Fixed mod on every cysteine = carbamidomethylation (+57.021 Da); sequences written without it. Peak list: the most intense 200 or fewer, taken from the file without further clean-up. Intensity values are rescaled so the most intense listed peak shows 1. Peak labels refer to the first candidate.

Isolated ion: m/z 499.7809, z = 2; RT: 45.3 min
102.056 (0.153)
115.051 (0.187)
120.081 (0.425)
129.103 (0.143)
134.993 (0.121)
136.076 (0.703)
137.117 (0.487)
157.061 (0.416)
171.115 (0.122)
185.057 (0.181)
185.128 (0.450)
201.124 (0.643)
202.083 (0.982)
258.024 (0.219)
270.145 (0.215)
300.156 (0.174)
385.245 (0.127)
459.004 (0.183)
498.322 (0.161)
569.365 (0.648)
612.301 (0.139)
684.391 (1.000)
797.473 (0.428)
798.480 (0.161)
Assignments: y5 = 684.391; y6 = 797.473; b2 = 202.083; y1-18 = 129.103; b2-17 = 185.057; imm. F = 120.081; y6 iso1 = 798.480
Call: NSLFRHPK
Reliability: 0.90
Other possibilities: none
Modified residues: none | Chemical formula: C45H71N15O11 | Theoretical neutral mass: 997.5457 Da | Error: +1.5 ppm | Matched intensity: 39% | Backbone bonds with an ion: 2 of 7 | Protein match: tRNA-uridine aminocarboxypropyltransferase 2 (DTWD2, Q8NBA8) | Protein positions: 191-198 | Measured neutral mass: 997.547 Da

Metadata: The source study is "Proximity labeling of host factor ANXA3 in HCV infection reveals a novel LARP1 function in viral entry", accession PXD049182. Experimental condition: organism: Homo sapiens; hepatitis C virus; strain: Huh7.5; material: cell lysate streptavidin pull-down; extract: biotinylated proteins, streptavidin enrichment, in-gel trypsin digest. Digestion of the proteins employed trypsin. Peptides were fragmented with HCD and the spectra were recorded on Q Exactive.